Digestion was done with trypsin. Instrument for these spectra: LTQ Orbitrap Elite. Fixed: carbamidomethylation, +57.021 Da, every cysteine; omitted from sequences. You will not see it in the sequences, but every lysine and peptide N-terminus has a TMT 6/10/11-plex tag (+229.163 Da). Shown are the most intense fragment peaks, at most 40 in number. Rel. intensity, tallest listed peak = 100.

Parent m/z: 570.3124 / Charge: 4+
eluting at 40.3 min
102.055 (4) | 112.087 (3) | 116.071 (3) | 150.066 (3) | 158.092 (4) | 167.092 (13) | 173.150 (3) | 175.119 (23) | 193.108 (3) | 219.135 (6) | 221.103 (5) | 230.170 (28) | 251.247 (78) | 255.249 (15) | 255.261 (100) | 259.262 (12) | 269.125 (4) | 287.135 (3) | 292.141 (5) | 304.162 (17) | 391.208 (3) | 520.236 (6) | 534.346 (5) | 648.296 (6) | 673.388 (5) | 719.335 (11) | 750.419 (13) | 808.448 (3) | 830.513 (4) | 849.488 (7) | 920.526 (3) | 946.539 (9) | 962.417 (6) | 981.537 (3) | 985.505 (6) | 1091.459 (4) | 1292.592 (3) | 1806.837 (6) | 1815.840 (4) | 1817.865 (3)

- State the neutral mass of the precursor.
  Evaluating 4 × (m/z − 1.00728) gives 2277.220 Da.

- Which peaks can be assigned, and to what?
  y1 +R 175.119, y2 +E 304.162, y4 +SE 520.236, y5 +Q 648.296, y6 +A 719.335, y8 +NE 962.417, y9 +E 1091.459, b3 +KQD 830.513, y1-NH3 158.092, y2-NH3 287.135, imm E 102.055, imm R-NH3 112.087, intact tag 230.170

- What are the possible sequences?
  KQDKENEAQSEER [very high]

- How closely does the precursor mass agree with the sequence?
  Error +1.6 ppm vs. calculated m/z 570.3115.